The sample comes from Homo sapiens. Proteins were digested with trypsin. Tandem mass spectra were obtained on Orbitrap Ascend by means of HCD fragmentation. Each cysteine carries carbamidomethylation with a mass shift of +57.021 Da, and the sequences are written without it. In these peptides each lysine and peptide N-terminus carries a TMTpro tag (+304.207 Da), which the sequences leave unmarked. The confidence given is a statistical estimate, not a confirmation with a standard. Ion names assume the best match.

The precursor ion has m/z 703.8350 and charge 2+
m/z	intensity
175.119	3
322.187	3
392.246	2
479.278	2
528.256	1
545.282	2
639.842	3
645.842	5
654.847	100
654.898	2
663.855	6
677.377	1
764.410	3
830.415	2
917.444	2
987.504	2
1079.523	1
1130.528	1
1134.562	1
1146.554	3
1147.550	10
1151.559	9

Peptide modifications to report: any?
Yes. The peptide carries the following: phosphorylation on S8.

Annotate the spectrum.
{"175.119": "y1", "322.187": "y2", "392.246": "b1", "479.278": "b2", "677.377": "b4", "764.410": "b5", "545.282": "y5-98", "830.415": "y8-98", "917.444": "y9-98", "987.504": "b8-98", "654.847": "parent-98^2+"}

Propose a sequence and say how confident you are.
SSPTSPGS(+79.97)FR
Certainty: probable
Also possible: -

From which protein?
Serine/threonine-protein kinase DCLK2 (DCLK2, Q8N568), residues 340 to 349.

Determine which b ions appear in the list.
b1, b2, b4 and b5.

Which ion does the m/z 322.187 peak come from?
The m/z 322.187 peak is y2, meaning the last 2 residues (FR), charge 1+.

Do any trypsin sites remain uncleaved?
None were missed.